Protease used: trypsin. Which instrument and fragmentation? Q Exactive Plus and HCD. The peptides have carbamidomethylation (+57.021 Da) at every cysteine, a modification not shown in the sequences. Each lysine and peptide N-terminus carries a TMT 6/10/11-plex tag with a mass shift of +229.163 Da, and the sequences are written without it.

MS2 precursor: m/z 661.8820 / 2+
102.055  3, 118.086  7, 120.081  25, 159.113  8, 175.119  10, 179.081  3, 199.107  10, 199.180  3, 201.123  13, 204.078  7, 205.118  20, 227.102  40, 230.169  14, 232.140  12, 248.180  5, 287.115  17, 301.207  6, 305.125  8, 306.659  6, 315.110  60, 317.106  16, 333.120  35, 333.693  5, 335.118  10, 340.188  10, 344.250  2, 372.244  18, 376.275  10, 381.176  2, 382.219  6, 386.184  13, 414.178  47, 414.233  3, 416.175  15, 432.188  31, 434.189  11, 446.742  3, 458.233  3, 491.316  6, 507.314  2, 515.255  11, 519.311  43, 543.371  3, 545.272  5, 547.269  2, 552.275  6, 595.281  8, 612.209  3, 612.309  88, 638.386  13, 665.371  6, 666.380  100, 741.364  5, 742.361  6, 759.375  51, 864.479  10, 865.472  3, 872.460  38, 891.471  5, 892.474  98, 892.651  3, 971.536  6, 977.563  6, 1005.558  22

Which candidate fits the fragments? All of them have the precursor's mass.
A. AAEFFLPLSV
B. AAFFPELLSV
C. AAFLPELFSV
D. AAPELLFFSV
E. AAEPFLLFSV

Option B, AAFFPELLSV. Matched b and y ions per candidate: 5 for A, 8 for B, 5 for C, 4 for D and 4 for E.

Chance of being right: 0.99
Fragment assignments:
y1 118.09
y2 205.12
b1 301.21
b2 372.24
b3 519.31
b4 666.38
b6 892.47
b7 1005.56
a2 344.25
a3 491.32
a4 638.39
a6 864.48
a7 977.56
internal PEL 340.19
Imm-E 102.06
Imm-F 120.08
intact tag 230.17